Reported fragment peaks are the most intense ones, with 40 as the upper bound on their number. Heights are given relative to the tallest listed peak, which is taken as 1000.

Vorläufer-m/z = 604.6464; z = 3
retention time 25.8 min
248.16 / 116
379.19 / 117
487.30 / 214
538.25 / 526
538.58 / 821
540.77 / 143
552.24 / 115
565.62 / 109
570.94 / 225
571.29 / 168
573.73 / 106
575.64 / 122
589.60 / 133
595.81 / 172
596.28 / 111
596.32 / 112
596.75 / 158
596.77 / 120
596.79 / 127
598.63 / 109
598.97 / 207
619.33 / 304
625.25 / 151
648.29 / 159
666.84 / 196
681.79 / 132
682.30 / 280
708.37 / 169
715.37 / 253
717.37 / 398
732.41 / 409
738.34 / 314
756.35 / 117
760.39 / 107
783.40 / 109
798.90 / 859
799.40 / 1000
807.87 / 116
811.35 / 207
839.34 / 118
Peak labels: 248.16 y2 +TK; 619.33 y5 +ELE; 732.41 y6 +I; 487.30 y8++ +LK; 666.84 y11++ +EDD; 717.37 y12++ +T; 798.90 y13++ +Y; 575.64 y14+++ +K; 379.19 b3 +SKY; 839.34 b7; 540.77 b9++ +LK; 708.37 y12-H2O++; 811.35 a7; 598.97 precursor-NH3+++; 799.40 y13++ M+1
First choice: SKYTEDDLKIELETK - 0.99
Elemental formula: C79H130N18O30
Monoisotopic mass: 1810.9200 Da
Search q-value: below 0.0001
Precursor neutral mass: 1810.917 Da
Order taken from the database: E5-D7, L8-K9, E11-E13, T14-K15

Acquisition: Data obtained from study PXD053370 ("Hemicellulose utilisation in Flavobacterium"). Source species: Flavobacterium sp. F52. Experimental condition: strain: DSM2064 (UW101); material: whole cells; medium: minimal A medium with xyloglucan. The digesting enzyme was trypsin. Acquisition instrument: Orbitrap Fusion.